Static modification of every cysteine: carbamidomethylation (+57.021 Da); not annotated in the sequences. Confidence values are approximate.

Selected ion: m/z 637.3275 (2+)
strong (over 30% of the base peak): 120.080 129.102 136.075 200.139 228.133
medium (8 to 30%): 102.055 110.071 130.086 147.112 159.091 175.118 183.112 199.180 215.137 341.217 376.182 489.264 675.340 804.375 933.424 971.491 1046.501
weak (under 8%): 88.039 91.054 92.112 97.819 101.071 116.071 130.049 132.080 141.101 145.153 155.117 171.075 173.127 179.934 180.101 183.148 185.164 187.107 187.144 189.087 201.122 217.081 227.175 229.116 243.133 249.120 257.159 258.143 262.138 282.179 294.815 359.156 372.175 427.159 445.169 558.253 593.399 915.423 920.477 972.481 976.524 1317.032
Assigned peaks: 88.039 is Imm-D, 102.055 is Imm-E, 129.102 is y1-18, 130.086 is y1-17, 147.112 is y1, 159.091 is Imm-W, 199.180 is int. LI-28, 200.139 is a2, 215.137 is int. IE-28, 227.175 is int. LI, 228.133 is b2, 243.133 is int. IE, 262.138 is y2, 341.217 is b3, 359.156 is y3-17, 372.175 is int. IEE, 376.182 is y3, 427.159 is int. EEW-18, 445.169 is int. EEW, 489.264 is y4, 558.253 is int. IEEW, 675.340 is y5, 804.375 is y6, 915.423 is y7-18, 933.424 is y7, 1046.501 is y8
Sequence: NLIEEWINDK (prob. 0.99)
Molecular formula: C57H88N14O19
Calculated mass: 1272.6350 Da
Precursor error: +4.3 ppm
Matched intensity: 56%
Protein: alkaline phosphatase (MEDL_55813, A0A8S3UCU8)
Species: Mytilus edulis
Observed mass: 1272.640 Da
Residues whose order the peaks leave open: N1-L2

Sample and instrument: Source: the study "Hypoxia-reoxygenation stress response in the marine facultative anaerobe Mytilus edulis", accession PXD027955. The material is from Mytilus edulis. Experimental condition: material: digestive gland mitochondria; extract: phosphoprotein enrichment; treatment: normoxic control. Proteins were proteolysed with trypsin. Mass spectrometer: Q Exactive.